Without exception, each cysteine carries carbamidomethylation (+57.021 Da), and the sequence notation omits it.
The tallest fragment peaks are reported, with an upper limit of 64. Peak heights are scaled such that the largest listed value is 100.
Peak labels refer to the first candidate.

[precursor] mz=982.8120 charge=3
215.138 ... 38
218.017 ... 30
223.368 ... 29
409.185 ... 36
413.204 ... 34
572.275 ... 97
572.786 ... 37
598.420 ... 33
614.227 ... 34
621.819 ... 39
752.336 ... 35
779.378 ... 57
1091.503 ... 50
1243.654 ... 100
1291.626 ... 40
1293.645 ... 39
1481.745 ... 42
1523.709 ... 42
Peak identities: 1091.50 -> y9, 1291.63 -> y11 +TV, 572.28 -> b10 2+, 621.82 -> b11 2+ +V, 413.20 -> int. PSEV
Peptide call: HIDHPSEVVEVGQEVTVEVLDVDMDR, 0.60 / something else, 0.40
Precursor neutral mass: 2945.414 Da

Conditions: The analysed material came from Streptomyces rimosus subsp. rimosus. Recorded for this sample: material: cells. Digestion was done with trypsin. Recorded on Q Exactive HF. Multiply charged fragments may be listed at their singly charged m/z, since the data were charge-deconvoluted.